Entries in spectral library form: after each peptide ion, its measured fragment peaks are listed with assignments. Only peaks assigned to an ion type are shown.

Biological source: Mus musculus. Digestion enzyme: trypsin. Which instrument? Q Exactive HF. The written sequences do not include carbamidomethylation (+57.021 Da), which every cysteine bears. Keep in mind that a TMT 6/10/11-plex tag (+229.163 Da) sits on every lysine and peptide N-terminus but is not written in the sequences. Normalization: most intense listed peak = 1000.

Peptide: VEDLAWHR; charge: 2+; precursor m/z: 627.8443
110.07;656 [Imm-H]
112.09;40 [Imm-R-NH3]
158.09;171 [y1-NH3]
159.09;190 [Imm-W]
175.12;688 [y1]
230.17;1000 [cleaved tag]
295.15;200 [y2-NH3]
301.24;188 [a1]
312.18;45 [y2]
324.15;114 [int WH]
329.24;171 [b1]
430.29;44 [a2]
458.28;107 [b2]
481.23;45 [y3-NH3]
498.26;39 [y3]
573.31;619 [b3]
682.38;356 [y5]
686.39;300 [b4]
729.44;45 [a5]
757.43;446 [b5]
797.41;35 [y6]
915.52;42 [a6]
943.51;31 [b6]
Assignment confidence: near certain